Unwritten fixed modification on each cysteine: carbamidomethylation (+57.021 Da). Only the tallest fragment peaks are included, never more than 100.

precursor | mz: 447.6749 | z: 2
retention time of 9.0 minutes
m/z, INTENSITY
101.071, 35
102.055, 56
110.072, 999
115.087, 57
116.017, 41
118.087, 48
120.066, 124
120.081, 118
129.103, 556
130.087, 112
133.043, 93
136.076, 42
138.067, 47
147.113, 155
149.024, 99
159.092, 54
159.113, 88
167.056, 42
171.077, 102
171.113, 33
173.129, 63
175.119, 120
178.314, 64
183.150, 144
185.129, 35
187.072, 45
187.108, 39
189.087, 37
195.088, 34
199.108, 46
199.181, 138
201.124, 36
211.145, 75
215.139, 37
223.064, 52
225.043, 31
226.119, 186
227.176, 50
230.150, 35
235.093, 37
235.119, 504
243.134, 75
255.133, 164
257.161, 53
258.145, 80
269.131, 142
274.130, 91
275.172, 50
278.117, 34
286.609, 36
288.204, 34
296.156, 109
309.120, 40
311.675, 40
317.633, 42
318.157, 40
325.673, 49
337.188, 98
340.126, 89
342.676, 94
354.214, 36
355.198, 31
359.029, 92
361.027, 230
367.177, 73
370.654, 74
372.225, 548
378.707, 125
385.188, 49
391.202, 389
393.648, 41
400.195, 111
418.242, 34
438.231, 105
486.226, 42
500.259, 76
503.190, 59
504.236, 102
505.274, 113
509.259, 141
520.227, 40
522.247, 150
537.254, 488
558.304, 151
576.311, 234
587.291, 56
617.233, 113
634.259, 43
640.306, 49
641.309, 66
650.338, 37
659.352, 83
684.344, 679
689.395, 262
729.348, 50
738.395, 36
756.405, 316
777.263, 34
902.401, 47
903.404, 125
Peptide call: unidentified
Precursor neutral mass: 893.335 Da

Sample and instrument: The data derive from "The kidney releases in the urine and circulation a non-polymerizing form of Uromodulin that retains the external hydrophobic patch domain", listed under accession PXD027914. Taxon: Homo sapiens. Sample details: method: Orbitrap Fusion Lumos, trypsin digest, EThcD. Proteolysis was carried out with trypsin. Fragmentation was done with HCD.